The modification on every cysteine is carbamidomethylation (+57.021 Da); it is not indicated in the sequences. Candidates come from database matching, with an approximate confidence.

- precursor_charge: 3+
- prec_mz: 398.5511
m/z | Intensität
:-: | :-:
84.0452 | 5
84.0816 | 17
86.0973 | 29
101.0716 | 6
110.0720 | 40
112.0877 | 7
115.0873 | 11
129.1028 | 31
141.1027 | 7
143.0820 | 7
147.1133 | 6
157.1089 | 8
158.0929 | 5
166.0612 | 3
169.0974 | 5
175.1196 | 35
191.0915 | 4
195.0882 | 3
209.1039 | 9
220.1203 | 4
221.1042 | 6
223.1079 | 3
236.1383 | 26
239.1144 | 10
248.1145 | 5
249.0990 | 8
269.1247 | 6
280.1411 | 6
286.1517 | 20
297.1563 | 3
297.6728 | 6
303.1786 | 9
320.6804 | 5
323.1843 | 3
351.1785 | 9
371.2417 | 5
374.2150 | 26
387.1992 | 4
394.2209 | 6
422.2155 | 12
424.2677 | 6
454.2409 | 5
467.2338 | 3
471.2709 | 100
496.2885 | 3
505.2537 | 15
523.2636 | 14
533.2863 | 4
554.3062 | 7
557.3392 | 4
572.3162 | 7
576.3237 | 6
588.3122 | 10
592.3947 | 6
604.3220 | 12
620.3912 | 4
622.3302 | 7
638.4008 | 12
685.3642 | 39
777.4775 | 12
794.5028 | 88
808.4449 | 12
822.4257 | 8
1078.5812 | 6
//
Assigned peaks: 84.0452 -> imm. Q-NH3 | 101.0716 -> imm. Q | 110.0720 -> imm. H | 112.0877 -> imm. R-NH3 | 115.0873 -> a2 | 141.1027 -> PA-CO internal | 143.0820 -> b2 | 157.1089 -> y1-H2O | 158.0929 -> y1-NH3 | 169.0974 -> PA internal | 175.1196 -> y1 | 209.1039 -> AH internal | 236.1383 -> y4^2 | 280.1411 -> AAH internal | 286.1517 -> y2-NH3 | 297.1563 -> PAQ internal | 303.1786 -> y2 | 323.1843 -> a4 | 351.1785 -> b4 | 374.2150 -> y3 | 394.2209 -> a5 | 422.2155 -> b5 | 454.2409 -> y4-NH3 | 471.2709 -> y4 | 505.2537 -> b6-H2O | 523.2636 -> b6 | 554.3062 -> y5-H2O | 572.3162 -> y5 | 604.3220 -> b7-H2O | 622.3302 -> b7
Candidates, best first:
- AAAHATVTPAQR | secure
Modifications: none | Formula: C50H84N18O16 | Theoretical neutral mass: 1192.6313 Da | Intensity explained: 53% | Cleavages seen: 9 of 11 | Protein's organism: Streptomyces rimosus | Order not fixed by the main ion series: A3-H4

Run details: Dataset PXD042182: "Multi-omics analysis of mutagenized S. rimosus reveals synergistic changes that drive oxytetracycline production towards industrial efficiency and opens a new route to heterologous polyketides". Sample organism: Streptomyces rimosus subsp. rimosus. Sample conditions: material: cells. For digestion, trypsin was used. The spectra were recorded on Q Exactive HF. The software merged each recognised isotope cluster into one peak at charge 1.